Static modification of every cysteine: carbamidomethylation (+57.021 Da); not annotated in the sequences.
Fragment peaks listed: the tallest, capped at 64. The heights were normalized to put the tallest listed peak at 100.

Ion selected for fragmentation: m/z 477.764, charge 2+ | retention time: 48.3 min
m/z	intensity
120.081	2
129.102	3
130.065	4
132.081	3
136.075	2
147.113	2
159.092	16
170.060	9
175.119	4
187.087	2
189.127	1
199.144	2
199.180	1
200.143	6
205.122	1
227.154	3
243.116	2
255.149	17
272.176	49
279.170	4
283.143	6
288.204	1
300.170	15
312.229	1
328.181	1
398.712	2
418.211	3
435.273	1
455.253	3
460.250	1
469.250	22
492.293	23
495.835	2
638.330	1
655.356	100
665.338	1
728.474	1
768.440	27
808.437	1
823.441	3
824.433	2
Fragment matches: 655.36 -> y5; 272.18 -> a2; 768.44 -> y6; 492.29 -> y4; 469.25 -> prec-NH3(2+); 159.09 -> immonium W; 300.17 -> b2; 175.12 -> y1; 120.08 -> immonium F; 136.08 -> immonium Y; 638.33 -> y5-NH3; 435.27 -> y3; 288.20 -> y2; 328.18 -> y5(2+)
Match: WLYGFIR (0.99)
Modified residues: none
Chemical formula: C49H67N11O9
Share of listed intensity explained: 75%
Cleavages seen: 6 of 6
Measured neutral mass: 953.513 Da
Residues the ladder does not order: none

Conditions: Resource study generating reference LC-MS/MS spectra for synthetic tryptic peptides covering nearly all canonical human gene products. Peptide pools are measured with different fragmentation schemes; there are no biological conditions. The sample: run type: standard. Precursor fragmentation: HCD. Sample: chemically synthesised peptides.